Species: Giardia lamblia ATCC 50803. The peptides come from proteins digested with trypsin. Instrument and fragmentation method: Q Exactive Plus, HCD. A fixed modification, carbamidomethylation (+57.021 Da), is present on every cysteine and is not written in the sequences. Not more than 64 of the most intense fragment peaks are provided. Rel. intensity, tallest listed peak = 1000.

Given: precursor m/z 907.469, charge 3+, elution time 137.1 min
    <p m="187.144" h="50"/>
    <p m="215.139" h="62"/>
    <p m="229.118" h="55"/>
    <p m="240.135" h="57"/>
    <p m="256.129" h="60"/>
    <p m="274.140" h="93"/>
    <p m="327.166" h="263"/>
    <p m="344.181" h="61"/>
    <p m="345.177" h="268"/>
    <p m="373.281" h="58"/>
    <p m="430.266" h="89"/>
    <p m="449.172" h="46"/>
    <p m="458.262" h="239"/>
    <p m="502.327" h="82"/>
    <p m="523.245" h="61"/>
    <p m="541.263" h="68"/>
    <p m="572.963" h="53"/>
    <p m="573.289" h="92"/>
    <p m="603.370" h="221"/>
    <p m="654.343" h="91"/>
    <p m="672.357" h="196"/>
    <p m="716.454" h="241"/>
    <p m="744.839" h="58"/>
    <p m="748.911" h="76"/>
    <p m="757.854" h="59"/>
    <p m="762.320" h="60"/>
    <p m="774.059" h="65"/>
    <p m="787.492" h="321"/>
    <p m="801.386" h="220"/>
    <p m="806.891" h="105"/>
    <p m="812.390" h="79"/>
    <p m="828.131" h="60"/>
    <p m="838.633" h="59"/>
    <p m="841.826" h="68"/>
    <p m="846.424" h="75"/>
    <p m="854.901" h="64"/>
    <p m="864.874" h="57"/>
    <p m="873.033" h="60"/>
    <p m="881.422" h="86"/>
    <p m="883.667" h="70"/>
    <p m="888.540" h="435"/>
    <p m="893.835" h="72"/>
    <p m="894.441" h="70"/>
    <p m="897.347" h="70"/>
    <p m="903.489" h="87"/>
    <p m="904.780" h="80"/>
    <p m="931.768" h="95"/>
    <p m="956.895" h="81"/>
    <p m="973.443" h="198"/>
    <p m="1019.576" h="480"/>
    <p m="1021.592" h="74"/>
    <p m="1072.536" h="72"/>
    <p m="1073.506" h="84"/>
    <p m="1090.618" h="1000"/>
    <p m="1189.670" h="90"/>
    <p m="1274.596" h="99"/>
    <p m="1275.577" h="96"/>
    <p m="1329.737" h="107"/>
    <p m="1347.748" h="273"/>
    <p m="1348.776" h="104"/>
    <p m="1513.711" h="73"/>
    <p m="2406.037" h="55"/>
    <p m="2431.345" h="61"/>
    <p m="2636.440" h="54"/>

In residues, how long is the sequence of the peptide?
Residue count: 27.

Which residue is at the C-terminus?
K, that is, lysine.

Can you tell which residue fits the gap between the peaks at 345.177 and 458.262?
Here the gap is 113.085, a match for leucine or isoleucine (L/I) with its residue mass of 113.084.

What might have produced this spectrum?
TATAIDVEGDVSDVGTVAMTALTELIK
Match probability: 99%
Also possible: none found

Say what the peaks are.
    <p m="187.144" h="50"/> y3++
    <p m="215.139" h="62"/> internal LT
    <p m="229.118" h="55"/> internal ID
    <p m="240.135" h="57"/> none
    <p m="256.129" h="60"/> b3-H2O+
    <p m="274.140" h="93"/> b3+
    <p m="327.166" h="263"/> b4-H2O+
    <p m="344.181" h="61"/> internal LTE
    <p m="345.177" h="268"/> b4+
    <p m="373.281" h="58"/> y3+
    <p m="430.266" h="89"/> a5+
    <p m="449.172" h="46"/> none
    <p m="458.262" h="239"/> b5+
    <p m="502.327" h="82"/> y4+
    <p m="523.245" h="61"/> none
    <p m="541.263" h="68"/> none
    <p m="572.963" h="53"/> none
    <p m="573.289" h="92"/> b6+
    <p m="603.370" h="221"/> y5+
    <p m="654.343" h="91"/> b7-H2O+
    <p m="672.357" h="196"/> b7+
    <p m="716.454" h="241"/> y6+
    <p m="744.839" h="58"/> none
    <p m="748.911" h="76"/> none
    <p m="757.854" h="59"/> none
    <p m="762.320" h="60"/> none
    <p m="774.059" h="65"/> none
    <p m="787.492" h="321"/> y7+
    <p m="801.386" h="220"/> none
    <p m="806.891" h="105"/> none
    <p m="812.390" h="79"/> none
    <p m="828.131" h="60"/> none
    <p m="838.633" h="59"/> none
    <p m="841.826" h="68"/> none
    <p m="846.424" h="75"/> none
    <p m="854.901" h="64"/> none
    <p m="864.874" h="57"/> none
    <p m="873.033" h="60"/> none
    <p m="881.422" h="86"/> none
    <p m="883.667" h="70"/> none
    <p m="888.540" h="435"/> y8+
    <p m="893.835" h="72"/> none
    <p m="894.441" h="70"/> none
    <p m="897.347" h="70"/> none
    <p m="903.489" h="87"/> none
    <p m="904.780" h="80"/> none
    <p m="931.768" h="95"/> none
    <p m="956.895" h="81"/> none
    <p m="973.443" h="198"/> b10+
    <p m="1019.576" h="480"/> y9+
    <p m="1021.592" h="74"/> none
    <p m="1072.536" h="72"/> none
    <p m="1073.506" h="84"/> none
    <p m="1090.618" h="1000"/> y10+
    <p m="1189.670" h="90"/> y11+
    <p m="1274.596" h="99"/> none
    <p m="1275.577" h="96"/> none
    <p m="1329.737" h="107"/> y13-H2O+
    <p m="1347.748" h="273"/> y13+
    <p m="1348.776" h="104"/> none
    <p m="1513.711" h="73"/> b16-H2O+
    <p m="2406.037" h="55"/> none
    <p m="2431.345" h="61"/> none
    <p m="2636.440" h="54"/> none

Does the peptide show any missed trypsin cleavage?
Missed cleavages: none.

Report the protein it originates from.
Kinase, STE STE20 (GL50803_0010609, A8BP53, Giardia intestinalis), residues 360 to 386.

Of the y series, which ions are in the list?
y3, y4, y5, y6, y7, y8, y9, y10, y11 and y13.

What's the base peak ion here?
The peak at m/z 1090.618 is assigned to y10+, which represents the last 10 residues (AMTALTELIK), charge 1+.